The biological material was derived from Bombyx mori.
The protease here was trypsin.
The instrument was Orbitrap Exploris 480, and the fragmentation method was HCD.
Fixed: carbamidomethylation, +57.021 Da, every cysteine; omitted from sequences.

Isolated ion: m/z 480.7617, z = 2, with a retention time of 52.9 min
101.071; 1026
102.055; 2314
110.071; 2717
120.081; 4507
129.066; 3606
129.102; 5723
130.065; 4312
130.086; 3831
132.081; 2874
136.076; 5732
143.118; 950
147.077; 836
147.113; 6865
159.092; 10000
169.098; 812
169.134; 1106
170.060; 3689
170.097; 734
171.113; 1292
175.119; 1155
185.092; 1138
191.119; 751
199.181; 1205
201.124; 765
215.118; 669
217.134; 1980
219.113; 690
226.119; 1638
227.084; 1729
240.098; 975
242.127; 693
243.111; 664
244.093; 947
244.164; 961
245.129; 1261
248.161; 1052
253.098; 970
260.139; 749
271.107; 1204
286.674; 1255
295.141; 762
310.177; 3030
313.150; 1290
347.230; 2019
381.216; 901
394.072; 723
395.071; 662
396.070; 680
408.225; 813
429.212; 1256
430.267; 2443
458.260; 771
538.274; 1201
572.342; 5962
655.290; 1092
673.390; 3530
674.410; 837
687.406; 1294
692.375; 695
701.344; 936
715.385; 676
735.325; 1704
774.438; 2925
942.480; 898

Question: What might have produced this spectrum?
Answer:
1. WTTPQSIK (99%)

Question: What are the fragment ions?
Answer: imm Q 101.07, y1-H2O 129.10, y1-NH3 130.09, y1 147.11, imm W 159.09, a2 260.14, y5++ 286.67, internal PQS-H2O 295.14, internal PQS 313.15, y3 347.23, y4-NH3 458.26, y5 572.34, y6 673.39, y7 774.44

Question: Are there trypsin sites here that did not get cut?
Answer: Count: 0.

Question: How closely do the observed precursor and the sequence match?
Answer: The m/z calculates to 480.7611, so the error is +1.3 ppm.

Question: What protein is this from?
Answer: Multifunctional fusion protein (101741966, A0A8R1WLM8), residues 542 to 549.